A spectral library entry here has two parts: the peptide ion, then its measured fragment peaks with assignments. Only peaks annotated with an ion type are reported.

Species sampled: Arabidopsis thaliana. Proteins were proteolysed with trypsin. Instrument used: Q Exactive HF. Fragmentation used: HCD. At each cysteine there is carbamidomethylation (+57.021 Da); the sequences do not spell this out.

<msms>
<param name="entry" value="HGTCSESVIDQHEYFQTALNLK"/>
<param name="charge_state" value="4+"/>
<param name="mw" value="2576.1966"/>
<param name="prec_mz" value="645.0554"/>
<m_z>101.071 102.055 110.072 120.081 129.102 130.087 136.076 147.113 260.197 371.132 374.239 456.167 487.325 525.189 543.199 558.360 659.410 672.245 682.352 737.865 740.810 741.262 759.269 803.895 822.338 840.331 851.930 860.441 895.881 953.495 1097.597</m_z>
<rel_int>9 12 14 100 19 7 13 14 7 7 9 13 13 6 10 14 25 12 6 5 12 25 18 9 17 6 11 19 5 6 6</rel_int>
<annotation>"Imm-Q" "Imm-E" "Imm-H" "Imm-F" "y1-H2O+" "y1-NH3+" "Imm-Y" "y1+" "y2+" "b7-H2O++" "y3+" "b4+" "y4+" "b5-H2O+" "b5+" "y5+" "y6+" "b6+" "y11++" "y12-NH3++" "b13++" "b7-H2O+" "b7+" "y13++" "b14++" "b8-H2O+" "y14-NH3++" "y14++" "b15++" "y16++" "y9+"</annotation>
</msms>
Reliability: 99%

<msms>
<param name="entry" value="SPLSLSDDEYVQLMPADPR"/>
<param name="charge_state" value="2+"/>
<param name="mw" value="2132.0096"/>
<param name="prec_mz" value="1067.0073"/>
<m_z>136.076 157.097 175.119 185.092 201.123 255.146 272.172 280.166 298.176 367.197 385.208 411.260 470.299 480.283 498.292 555.289 686.329 700.350 799.414 815.374 926.417 927.468 944.422 966.455 1026.542 1107.481 1206.563 1318.630 1334.594 1447.684 1548.688 1578.743 1635.750 1835.844</m_z>
<rel_int>2 4 9 7 1 1 100 6 7 8 8 2 1 6 5 40 11 2 4 2 1 9 1 2 2 2 2 1 2 2 2 2 8 2</rel_int>
<annotation>"Imm-Y" "a2+" "y1+" "b2+" "int. LS" "y2-NH3+" "y2+" "b3-H2O+" "b3+" "b4-H2O+" "b4+" "int. PLSL" "a5+" "b5-H2O+" "b5+" "y5+" "y6+" "b7+" "y7+" "b8+" "b9-H2O+" "y8+" "b9+" "y17-NH3++" "y9+" "b10+" "b11+" "y11+" "b12+" "b13+" "y13+" "b14+" "y14+" "y16+"</annotation>
</msms>
Reliability: 90%

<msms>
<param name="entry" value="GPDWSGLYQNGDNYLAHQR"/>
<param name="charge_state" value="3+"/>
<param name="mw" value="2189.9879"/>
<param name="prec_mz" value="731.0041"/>
<m_z>101.071 110.072 127.087 136.076 155.081 159.092 175.119 213.087 220.622 252.097 256.139 258.146 270.108 274.119 287.098 292.129 302.113 303.177 312.681 331.141 334.176 394.214 415.159 421.207 428.194 438.175 440.236 446.167 451.235 456.187 511.274 515.225 525.208 537.262 543.220 585.769 594.281 600.243 624.358 649.306 649.799 658.311 695.313 711.993 713.324 725.004 739.842 787.425 796.386 816.384 824.896 848.392 858.376 859.407 859.900 868.411 876.384 901.465 952.941 961.450 1010.447 1016.487 1018.964 1073.513 1170.529 1187.552 1298.589 1315.610 1478.680</m_z>
<rel_int>5 4 49 48 35 27 18 21 6 6 4 12 100 9 3 15 6 34 5 3 3 5 3 5 52 3 48 3 9 23 67 13 6 7 15 3 12 3 39 10 16 11 7 5 9 4 34 15 10 13 39 3 3 7 22 57 4 21 7 19 6 7 12 21 4 29 6 10 4</rel_int>
<annotation>"Imm-Q" "Imm-H" "a2+" "Imm-Y" "b2+" "Imm-W" "y1+" "int. PD" "y3++" "b3-H2O+" "y4++" "int. SGL" "b3+" "int. WS" "int. NGD" "int. YQ" "int. DW" "y2+" "y5++" "int. WSG" "int. GLY" "y6++" "int. QNGD" "int. SGLY" "a4+" "b4-H2O+" "y3+" "int. DWSG" "y7++" "b4+" "y4+" "a5+" "b5-H2O+" "y9++" "b5+" "y10-NH3++" "y10++" "b6+" "y5+" "y11-H2O++" "y11-NH3++" "y11++" "b7-H2O+" "y18+++" "b7+" "precursor-H2O+++" "y12++" "y6+" "y13++" "y14-NH3++" "y14++" "a8+" "b8-H2O+" "y15-H2O++" "y15-NH3++" "y15++" "b8+" "y7+" "y16-NH3++" "y16++" "y17-NH3++" "y8+" "y17++" "y9+" "y10-NH3+" "y10+" "y11-NH3+" "y11+" "y12+"</annotation>
</msms>
Reliability: 99%

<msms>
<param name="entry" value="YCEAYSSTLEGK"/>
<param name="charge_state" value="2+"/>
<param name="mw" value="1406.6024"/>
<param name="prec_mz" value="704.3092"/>
<m_z>102.055 129.102 130.086 133.043 136.076 147.113 186.124 197.129 204.135 215.139 262.085 290.081 296.107 315.166 324.102 333.176 361.116 364.149 446.261 453.143 496.188 524.181 534.253 547.307 622.779 634.338 721.374 884.436 937.472 955.473 1066.501 1084.516 1244.540</m_z>
<rel_int>4 17 9 4 100 11 2 2 25 6 7 20 21 12 68 15 26 3 11 29 2 18 2 10 3 13 46 45 3 47 10 60 10</rel_int>
<annotation>"Imm-E" "y1-H2O+" "y1-NH3+" "Imm-C(cam)" "Imm-Y" "y1+" "y2-H2O+" "int. TL-H2O" "y2+" "int. TL" "int. CE-CO" "int. CE" "a2+" "y3-H2O+" "b2+" "y3+" "int. CEA" "int. EAY" "y4+" "b3+" "a4+" "b4+" "y10-NH3++" "y5+" "y11++" "y6+" "y7+" "y8+" "y9-H2O+" "y9+" "y10-H2O+" "y10+" "y11+"</annotation>
</msms>
Reliability: 99%